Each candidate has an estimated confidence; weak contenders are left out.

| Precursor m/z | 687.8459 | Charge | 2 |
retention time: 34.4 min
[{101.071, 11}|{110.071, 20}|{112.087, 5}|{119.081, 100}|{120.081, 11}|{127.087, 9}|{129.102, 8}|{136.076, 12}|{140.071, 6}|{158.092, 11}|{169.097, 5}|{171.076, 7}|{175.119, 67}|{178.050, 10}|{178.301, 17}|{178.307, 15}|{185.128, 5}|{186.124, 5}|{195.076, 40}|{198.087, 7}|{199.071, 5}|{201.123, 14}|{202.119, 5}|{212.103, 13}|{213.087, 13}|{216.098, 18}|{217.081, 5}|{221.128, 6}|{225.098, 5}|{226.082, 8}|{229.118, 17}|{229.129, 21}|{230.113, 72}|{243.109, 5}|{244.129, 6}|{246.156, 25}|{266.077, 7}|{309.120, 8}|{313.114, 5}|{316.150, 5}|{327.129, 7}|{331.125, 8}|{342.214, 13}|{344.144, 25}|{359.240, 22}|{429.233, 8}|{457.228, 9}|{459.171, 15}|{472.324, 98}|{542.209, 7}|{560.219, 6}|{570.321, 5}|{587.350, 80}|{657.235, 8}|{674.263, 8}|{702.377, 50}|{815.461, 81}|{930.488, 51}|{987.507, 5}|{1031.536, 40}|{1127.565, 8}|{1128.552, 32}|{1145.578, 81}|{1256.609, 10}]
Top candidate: TQNTDLDDIIAR
Estimated confidence: high
Modifications: none
Theoretical neutral mass: 1373.6787 Da
Matched intensity: 73%
Bonds covered: 10 of 11
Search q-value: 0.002
Ion assignments: immonium Q at 101.071, immonium R-NH3 at 112.087, y1-NH3 at 158.092, y1 at 175.119, int(IA) at 185.128, int(NT-H2O) at 198.087, int(TD-H2O) at 199.071, int(DL-CO) at 201.123, a2 at 202.119, b2-H2O at 212.103, b2-NH3 at 213.087, int(NT) at 216.098, int(TD) at 217.081, int(DL) at 229.118, y2-NH3 at 229.129, b2 at 230.113, int(QN) at 243.109, y2 at 246.156, int(NTD-H2O) at 313.114, b3-NH3 at 327.129, int(NTD) at 331.125, y3-NH3 at 342.214, int(DLD) at 344.144, y3 at 359.240, int(LDDI) at 457.228, int(DLDD) at 459.171, y4 at 472.324, y5-NH3 at 570.321, y5 at 587.350, y6 at 702.377, y7 at 815.461, y8 at 930.488, y9 at 1031.536, y10-H2O at 1127.565, y10-NH3 at 1128.552, y10 at 1145.578, y11-NH3 at 1256.609

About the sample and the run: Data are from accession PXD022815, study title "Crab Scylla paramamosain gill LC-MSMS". Organism: Scylla paramamosain. enzyme=trypsin. Fragment spectra were generated by HCD and measured on Orbitrap Fusion Lumos.